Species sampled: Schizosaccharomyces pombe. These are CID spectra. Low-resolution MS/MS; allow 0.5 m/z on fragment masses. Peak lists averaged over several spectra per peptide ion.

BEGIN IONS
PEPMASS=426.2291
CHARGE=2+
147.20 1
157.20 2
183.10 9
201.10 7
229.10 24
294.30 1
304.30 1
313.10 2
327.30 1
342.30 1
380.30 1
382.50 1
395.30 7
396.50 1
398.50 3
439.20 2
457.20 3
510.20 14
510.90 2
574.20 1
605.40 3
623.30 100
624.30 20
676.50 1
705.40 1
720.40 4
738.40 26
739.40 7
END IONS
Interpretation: LDLDTFK
Certainty: almost certain
Other contenders: none close
PTMs: none; Chemical formula: C39H62N8O13; Monoisotopic mass: 850.4436 Da
Matched peaks:
m/z 623.30: y5
m/z 738.40: y6
m/z 229.10: b2
m/z 624.30: y5 isotope
m/z 510.20: y4
m/z 201.10: a2
m/z 739.40: y6 isotope
m/z 395.30: y3
m/z 720.40: y6-H2O
m/z 457.20: b4
m/z 605.40: y5-H2O
m/z 439.20: b4-H2O